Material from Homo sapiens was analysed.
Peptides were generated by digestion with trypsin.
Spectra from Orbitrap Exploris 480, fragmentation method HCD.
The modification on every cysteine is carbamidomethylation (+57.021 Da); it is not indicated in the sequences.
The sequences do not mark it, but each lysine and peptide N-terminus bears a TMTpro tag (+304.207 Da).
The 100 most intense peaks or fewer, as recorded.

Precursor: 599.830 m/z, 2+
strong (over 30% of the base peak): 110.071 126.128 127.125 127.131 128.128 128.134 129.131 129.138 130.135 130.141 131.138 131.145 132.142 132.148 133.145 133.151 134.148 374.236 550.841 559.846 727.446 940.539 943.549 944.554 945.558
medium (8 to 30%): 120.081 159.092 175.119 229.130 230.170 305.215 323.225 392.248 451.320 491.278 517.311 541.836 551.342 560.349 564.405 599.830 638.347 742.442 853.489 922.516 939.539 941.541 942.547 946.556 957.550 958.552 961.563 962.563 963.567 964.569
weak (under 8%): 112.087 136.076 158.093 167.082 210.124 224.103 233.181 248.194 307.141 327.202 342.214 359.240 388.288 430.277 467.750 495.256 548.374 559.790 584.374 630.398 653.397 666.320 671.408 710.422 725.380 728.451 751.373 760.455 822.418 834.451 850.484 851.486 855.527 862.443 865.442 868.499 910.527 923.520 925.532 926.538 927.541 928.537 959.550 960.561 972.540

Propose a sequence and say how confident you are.
S(+79.97)PLSALAR
Match probability: 99%
Other candidates: none

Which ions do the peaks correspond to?
ion	m/z
parent-H3PO4++	550.841
y_7	727.446
reporter	132.142
reporter	134.148
reporter	130.141
reporter	131.138
reporter	133.145
reporter	129.131
reporter	130.135
reporter	132.148
reporter	126.128
reporter	133.151
reporter	128.134
reporter	131.145
reporter	127.131
reporter	127.125
reporter	128.128
reporter	129.138
y_1	175.119
parent-H3PO4++ isotope	551.342
tag ion	305.215
parent++	599.830
y_5	517.311
b_5-H3PO4	742.442
y_2-NH3	229.130
y_7 isotope	728.451
y_1-NH3	158.093
y_4	430.277
b_3-H3PO4	584.374
b_4-H3PO4	671.408
immonium R-NH3	112.087
b_4-H2O	751.373
y_7-NH3	710.422
b_6-H3PO4	855.527
y_6	630.398
y_3	359.240
y_3-NH3	342.214

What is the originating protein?
Myb-binding protein 1A (MYBBP1A, Q9BQG0), residues 1290 to 1297.

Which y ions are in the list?
y1, y3, y4, y5, y6 and y7.

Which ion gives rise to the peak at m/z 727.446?
m/z: 727.446 | Ion: y_7 | Description: the last 7 residues (PLSALAR), charge 1+